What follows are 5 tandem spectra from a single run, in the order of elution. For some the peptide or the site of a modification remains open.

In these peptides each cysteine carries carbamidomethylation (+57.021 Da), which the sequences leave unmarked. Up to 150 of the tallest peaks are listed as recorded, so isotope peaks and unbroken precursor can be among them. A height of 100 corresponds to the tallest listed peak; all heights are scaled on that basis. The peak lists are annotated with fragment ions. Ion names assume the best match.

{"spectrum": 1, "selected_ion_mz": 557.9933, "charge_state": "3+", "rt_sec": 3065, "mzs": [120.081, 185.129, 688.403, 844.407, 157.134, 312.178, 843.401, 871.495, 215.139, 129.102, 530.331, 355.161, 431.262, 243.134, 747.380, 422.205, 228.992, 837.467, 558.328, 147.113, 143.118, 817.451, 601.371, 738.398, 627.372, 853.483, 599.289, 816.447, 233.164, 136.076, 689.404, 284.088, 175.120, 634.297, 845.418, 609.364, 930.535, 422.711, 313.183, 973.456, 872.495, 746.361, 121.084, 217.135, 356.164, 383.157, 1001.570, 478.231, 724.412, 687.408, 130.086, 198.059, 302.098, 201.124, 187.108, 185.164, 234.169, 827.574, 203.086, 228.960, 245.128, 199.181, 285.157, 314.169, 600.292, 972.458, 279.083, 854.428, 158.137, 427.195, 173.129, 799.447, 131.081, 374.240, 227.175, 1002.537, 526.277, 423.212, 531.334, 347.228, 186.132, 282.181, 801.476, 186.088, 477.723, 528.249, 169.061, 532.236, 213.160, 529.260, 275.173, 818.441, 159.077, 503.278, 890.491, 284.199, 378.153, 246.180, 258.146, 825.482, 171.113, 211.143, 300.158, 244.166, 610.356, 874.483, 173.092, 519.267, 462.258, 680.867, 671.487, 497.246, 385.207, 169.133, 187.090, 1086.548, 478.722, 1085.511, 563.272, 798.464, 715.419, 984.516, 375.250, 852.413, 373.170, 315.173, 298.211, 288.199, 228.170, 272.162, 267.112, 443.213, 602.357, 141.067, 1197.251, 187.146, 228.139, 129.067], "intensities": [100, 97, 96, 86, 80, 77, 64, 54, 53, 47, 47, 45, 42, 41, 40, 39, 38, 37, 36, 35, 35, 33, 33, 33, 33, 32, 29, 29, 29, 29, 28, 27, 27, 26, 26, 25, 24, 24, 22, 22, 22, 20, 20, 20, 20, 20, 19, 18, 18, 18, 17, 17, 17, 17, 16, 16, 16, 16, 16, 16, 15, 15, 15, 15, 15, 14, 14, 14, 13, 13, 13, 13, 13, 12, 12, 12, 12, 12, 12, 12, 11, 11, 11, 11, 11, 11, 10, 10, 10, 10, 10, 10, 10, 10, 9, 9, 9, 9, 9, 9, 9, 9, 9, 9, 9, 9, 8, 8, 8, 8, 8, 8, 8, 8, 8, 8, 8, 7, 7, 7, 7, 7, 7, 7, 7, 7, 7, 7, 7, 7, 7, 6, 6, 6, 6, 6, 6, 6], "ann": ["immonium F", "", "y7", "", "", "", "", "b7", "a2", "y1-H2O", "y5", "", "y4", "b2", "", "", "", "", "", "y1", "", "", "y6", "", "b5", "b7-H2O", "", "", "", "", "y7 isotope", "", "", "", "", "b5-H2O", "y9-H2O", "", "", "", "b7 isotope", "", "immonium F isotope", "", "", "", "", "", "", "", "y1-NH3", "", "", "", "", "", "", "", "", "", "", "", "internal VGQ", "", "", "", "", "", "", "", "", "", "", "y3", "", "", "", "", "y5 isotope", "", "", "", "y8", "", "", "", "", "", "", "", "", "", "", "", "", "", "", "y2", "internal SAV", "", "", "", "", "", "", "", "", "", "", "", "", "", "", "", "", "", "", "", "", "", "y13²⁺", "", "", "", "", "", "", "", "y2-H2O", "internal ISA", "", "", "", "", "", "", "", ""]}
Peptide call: EILK[Methyl]EPFISAVGQVK - medium, 65% / EILKE[Methyl]PFISAVGQVK - very low, 20%
Measured neutral mass: 1670.958 Da

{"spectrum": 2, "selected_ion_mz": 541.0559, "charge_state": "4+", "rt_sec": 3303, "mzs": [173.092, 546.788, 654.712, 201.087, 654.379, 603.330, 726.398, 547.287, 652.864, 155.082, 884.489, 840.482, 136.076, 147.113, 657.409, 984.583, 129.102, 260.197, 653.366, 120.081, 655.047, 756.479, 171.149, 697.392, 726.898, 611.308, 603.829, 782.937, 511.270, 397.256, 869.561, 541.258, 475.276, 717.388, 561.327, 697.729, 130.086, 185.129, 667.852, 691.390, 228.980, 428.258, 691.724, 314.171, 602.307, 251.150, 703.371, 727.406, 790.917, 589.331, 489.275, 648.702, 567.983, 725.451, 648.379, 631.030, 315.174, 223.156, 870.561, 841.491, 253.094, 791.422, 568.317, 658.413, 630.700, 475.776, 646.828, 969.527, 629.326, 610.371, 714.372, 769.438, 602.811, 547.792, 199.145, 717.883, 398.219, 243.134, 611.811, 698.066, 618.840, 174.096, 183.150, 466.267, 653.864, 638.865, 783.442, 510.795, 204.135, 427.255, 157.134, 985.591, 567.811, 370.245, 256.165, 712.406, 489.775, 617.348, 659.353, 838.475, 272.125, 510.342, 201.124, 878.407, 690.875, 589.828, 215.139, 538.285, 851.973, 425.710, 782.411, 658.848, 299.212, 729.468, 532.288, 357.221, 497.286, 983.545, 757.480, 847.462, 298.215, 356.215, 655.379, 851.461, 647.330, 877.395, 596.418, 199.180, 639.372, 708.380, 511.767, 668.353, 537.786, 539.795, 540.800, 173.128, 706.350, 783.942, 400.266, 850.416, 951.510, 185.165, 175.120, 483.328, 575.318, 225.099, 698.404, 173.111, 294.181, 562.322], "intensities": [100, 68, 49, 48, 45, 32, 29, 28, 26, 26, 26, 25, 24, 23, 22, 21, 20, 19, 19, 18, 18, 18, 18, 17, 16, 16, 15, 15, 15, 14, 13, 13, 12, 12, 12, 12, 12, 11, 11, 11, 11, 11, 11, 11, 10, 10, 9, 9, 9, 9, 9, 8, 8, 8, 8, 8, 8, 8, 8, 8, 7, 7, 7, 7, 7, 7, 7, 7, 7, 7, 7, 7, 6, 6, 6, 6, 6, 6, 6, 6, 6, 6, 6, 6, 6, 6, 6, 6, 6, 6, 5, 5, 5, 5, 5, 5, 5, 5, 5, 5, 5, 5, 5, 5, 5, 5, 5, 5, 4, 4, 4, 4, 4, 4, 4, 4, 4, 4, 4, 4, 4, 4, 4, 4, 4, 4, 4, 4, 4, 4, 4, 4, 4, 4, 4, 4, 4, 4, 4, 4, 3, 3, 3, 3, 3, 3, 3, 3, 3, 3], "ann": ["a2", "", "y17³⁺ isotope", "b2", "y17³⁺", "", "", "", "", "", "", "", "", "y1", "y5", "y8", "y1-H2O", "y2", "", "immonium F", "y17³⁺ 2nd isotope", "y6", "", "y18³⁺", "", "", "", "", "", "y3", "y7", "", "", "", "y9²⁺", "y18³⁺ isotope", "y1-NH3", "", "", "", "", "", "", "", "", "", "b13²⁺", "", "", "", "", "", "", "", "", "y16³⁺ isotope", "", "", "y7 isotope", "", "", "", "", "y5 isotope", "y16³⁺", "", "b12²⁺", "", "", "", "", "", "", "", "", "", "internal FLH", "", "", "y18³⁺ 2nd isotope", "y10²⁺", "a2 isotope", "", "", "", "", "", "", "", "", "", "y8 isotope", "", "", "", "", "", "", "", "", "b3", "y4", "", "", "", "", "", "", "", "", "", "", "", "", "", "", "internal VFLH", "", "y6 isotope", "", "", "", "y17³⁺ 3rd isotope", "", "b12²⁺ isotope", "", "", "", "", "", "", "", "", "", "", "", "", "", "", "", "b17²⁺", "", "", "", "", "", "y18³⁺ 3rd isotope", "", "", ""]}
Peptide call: AEAAAK[Methyl]LLE[Methyl]DHDLVFLHIK - medium, 65% / AEAAAK[Methyl]LLED[Methyl]HDLVFLHIK - very low, 15%
Measured neutral mass: 2160.194 Da

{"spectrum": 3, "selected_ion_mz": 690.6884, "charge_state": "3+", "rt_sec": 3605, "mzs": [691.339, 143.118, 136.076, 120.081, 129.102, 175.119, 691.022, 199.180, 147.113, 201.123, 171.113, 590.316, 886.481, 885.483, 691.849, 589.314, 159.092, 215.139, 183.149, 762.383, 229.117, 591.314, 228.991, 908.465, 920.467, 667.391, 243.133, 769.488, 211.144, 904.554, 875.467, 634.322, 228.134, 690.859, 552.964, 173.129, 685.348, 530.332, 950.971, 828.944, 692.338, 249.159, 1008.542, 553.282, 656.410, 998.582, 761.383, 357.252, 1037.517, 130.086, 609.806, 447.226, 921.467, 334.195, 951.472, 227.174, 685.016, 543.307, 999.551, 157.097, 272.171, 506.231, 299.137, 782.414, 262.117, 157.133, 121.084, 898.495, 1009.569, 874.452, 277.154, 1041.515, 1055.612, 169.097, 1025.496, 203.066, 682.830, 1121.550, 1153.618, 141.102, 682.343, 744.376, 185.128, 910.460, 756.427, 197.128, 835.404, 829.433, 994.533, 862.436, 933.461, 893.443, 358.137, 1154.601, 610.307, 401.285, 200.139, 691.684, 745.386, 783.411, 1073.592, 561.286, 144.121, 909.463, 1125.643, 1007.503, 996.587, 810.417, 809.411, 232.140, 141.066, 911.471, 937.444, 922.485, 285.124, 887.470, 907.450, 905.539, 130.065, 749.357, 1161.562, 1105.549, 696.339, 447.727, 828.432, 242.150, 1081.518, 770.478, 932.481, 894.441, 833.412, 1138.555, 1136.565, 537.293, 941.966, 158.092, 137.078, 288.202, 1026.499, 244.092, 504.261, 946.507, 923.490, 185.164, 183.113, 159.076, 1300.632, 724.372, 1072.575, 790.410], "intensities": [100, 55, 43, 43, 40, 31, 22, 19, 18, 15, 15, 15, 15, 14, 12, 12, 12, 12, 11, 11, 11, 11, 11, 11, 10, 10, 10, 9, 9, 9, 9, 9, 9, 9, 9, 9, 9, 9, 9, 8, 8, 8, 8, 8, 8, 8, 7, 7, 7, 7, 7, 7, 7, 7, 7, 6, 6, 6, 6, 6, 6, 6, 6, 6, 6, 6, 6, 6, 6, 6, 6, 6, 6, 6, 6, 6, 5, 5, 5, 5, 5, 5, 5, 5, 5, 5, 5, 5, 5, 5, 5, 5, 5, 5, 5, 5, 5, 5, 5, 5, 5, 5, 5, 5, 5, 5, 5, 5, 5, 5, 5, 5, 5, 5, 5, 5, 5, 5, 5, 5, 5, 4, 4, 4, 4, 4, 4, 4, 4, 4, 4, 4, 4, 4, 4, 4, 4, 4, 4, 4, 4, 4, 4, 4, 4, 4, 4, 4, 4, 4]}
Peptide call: unassigned
Measured neutral mass: 2069.043 Da

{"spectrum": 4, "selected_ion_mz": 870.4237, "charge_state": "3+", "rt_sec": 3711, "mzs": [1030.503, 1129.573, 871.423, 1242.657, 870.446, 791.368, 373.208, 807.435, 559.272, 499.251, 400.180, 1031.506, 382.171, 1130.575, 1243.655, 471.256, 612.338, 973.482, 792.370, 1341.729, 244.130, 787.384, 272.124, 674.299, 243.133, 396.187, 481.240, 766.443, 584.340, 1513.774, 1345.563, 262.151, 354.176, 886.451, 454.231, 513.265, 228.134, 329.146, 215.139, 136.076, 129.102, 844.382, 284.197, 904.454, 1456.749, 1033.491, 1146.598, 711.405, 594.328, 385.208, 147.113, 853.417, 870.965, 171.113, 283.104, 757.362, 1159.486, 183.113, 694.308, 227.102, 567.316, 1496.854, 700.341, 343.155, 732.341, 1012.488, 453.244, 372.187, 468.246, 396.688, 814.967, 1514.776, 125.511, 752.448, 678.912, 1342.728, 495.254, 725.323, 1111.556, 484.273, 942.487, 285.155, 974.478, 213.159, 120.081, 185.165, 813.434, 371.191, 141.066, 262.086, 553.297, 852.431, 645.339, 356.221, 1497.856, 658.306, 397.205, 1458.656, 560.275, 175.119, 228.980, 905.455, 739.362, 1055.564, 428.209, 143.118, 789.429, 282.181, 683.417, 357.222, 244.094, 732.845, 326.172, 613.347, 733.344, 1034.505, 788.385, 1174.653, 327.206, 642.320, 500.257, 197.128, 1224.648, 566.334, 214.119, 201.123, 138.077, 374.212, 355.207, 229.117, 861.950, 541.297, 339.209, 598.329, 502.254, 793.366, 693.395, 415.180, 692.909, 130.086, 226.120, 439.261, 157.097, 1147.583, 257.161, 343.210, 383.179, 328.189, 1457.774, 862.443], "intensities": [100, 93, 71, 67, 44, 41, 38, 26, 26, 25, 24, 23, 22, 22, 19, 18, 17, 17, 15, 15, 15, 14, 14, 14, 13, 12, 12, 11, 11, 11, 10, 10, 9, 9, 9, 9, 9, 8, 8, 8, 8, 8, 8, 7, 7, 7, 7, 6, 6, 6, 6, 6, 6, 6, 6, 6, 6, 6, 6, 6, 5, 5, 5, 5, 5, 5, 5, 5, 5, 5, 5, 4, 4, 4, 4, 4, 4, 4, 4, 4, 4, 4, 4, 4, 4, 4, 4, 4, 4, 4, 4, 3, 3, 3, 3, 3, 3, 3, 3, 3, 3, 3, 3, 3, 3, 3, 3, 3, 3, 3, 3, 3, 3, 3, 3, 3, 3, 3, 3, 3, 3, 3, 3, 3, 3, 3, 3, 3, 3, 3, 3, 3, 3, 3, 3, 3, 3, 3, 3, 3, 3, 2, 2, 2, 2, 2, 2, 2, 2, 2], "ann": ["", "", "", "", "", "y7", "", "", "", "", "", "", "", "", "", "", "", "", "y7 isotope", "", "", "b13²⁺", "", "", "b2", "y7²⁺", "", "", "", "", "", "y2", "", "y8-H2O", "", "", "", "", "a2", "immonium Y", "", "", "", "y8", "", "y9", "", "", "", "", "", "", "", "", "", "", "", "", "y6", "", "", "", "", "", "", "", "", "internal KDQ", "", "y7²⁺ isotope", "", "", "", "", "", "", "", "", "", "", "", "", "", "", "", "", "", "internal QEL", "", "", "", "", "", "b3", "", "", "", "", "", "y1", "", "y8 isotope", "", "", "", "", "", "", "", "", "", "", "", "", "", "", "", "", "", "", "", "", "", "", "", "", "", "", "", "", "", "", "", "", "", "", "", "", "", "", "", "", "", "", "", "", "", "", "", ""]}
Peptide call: IEIDKDQELMNMLEIPPYGDSR with an M+3 precursor - fairly high, 85%
Calculated mass: 2605.2404 Da; Share of listed intensity explained: 13%; Measured neutral mass: 2608.249 Da (M+3 peak)

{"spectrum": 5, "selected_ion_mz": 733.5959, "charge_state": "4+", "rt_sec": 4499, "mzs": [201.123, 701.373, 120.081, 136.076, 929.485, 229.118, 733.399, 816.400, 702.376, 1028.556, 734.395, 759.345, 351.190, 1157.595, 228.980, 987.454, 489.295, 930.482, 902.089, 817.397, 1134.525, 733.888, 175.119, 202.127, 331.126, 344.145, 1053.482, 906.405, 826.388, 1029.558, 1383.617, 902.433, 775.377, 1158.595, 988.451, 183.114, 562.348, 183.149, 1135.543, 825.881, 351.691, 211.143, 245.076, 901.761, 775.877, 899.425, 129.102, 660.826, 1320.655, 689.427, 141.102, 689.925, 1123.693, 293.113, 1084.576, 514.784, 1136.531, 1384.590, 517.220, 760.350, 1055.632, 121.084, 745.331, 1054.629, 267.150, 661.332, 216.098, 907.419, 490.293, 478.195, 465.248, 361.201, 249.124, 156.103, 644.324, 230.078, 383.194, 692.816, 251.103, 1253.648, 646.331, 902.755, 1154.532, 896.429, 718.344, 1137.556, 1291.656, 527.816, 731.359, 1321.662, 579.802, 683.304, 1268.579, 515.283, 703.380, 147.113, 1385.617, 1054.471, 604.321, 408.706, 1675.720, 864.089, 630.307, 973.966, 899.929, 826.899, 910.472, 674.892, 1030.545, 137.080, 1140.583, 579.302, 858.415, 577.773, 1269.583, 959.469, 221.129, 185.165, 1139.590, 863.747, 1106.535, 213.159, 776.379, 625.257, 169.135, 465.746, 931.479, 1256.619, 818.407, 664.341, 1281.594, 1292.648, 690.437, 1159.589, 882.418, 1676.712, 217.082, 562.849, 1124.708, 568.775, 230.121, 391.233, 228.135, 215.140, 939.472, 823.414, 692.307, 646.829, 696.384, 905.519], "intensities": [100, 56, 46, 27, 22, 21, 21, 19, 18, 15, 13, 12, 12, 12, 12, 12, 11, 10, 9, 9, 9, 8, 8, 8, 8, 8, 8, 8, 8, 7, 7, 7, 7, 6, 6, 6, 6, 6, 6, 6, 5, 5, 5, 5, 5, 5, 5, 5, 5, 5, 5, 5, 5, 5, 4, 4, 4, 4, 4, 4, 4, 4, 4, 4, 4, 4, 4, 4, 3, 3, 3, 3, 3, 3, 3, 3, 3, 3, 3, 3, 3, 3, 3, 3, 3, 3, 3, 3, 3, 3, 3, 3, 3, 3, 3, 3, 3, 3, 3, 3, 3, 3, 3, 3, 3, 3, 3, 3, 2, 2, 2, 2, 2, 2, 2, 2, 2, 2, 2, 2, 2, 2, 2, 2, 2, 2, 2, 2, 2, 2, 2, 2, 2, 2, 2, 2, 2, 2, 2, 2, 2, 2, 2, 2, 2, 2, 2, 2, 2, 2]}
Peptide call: no confident match
Measured neutral mass: 2930.354 Da

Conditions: Sample details: organism: Metallosphaera javensis and Candidatus Micrarchaeota ARM-1; material: whole cells; treatment: co-culture with symbiont ARM-1. The protein sample was treated with trypsin for digestion. MS/MS on Orbitrap Exploris 480, fragmentation by HCD.